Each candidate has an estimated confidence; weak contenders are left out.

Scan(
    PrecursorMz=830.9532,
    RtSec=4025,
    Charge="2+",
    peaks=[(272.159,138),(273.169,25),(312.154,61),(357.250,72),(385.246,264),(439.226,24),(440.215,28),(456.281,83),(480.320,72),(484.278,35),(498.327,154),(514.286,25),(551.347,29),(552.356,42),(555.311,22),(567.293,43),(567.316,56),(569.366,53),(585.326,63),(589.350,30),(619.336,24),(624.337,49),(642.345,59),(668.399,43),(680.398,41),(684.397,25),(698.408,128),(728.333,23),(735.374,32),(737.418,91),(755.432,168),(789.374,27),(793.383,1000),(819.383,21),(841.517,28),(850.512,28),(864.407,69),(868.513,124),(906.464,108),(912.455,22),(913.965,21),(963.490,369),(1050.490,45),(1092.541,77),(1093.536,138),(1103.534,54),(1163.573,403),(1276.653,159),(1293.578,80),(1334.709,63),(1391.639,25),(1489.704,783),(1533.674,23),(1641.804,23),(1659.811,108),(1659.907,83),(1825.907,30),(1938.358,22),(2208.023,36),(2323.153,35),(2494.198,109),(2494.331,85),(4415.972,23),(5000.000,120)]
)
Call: SIAIIAEGIPEQYTR 0.99
PTMs: none; Formula: C74H121N19O24; Precursor error: +5.2 ppm; Cleavages seen: 9 of 14; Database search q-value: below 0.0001; Order not fixed by the main ion series: S1-A3, P10-E11, Y13-R15
Identified fragments: b3+ at 272.159, a4+ at 357.250, b4+ at 385.246, y3+ at 439.226, b5-H2O+ at 480.320, b5+ at 498.327, b6-H2O+ at 551.347, y4+ at 567.293, b6+ at 569.366, b7-H2O+ at 680.398, b7+ at 698.408, b8-H2O+ at 737.418, b8+ at 755.432, y6+ at 793.383, b9-H2O+ at 850.512, b9+ at 868.513, y7+ at 906.464, y8+ at 963.490, y9+ at 1092.541, y10+ at 1163.573, y11+ at 1276.653

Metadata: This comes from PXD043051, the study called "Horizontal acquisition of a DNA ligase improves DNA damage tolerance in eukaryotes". Taxon: Adineta vaga. Protease for the digest: trypsin. Instrument | timsTOF Pro.